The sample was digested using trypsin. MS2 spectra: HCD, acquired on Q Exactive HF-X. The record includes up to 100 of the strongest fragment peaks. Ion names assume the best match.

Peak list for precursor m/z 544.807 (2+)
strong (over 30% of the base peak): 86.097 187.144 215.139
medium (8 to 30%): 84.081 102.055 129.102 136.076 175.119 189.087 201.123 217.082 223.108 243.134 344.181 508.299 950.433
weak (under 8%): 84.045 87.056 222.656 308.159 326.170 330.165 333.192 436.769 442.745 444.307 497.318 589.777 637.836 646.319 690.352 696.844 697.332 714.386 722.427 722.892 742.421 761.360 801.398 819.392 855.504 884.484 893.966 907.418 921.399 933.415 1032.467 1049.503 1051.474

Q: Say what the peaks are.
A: y1 at 175.119, y3 at 444.307, y7^2 at 436.769, b2 at 217.082, b3 at 330.165, y6-17 at 742.421, y7-17 at 855.504, a2 at 189.087, E-18 immonium at 84.045, L/I immonium at 86.097, E immonium at 102.055

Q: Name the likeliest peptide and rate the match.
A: SELSLDRLR
ID confidence: 0.98

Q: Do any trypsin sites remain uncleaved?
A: Total missed: 1 (after R7).

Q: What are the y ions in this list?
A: y1, y3 and y7.

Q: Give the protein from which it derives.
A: DNA-directed RNA polymerase I subunit RPA1 (Polr1a, O35134), residues 1192 to 1200.

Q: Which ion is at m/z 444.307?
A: m/z 444.307: y3, the last 3 residues (RLR), charge 1+.